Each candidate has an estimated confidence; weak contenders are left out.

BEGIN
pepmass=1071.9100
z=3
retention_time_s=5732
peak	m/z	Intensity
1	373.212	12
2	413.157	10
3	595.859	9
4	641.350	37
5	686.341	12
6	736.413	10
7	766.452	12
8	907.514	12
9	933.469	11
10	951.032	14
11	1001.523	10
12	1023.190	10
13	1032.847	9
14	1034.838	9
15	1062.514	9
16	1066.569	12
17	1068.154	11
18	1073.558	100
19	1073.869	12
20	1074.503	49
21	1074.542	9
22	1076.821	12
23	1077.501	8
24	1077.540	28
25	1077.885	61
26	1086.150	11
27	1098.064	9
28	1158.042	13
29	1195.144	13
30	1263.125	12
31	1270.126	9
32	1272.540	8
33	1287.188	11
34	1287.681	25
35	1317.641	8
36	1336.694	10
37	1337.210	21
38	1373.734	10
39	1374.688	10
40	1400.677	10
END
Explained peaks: 595.859 y10++, 766.452 y13++ +IID, 907.514 y16++ +PGQ, 951.032 y17++ +S, 1287.188 y23++, 1336.694 y24++ +V, 641.350 b6, 1400.677 b13, 1287.681 y23++ 13C
Assignment: IGELEVGQMENISPGQIIDEPIRPVNIPR (confidence 60%)
Neutral mass: 3212.708 Da

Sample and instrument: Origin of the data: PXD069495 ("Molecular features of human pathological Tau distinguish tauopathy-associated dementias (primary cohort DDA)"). The sample is from Homo sapiens. Conditions of this sample: material: cerebral cortex; clinical group: chronic traumatic encephalopathy; extract: sarkosyl-insoluble fraction. Proteins were proteolysed with trypsin. MS used: timsTOF Pro.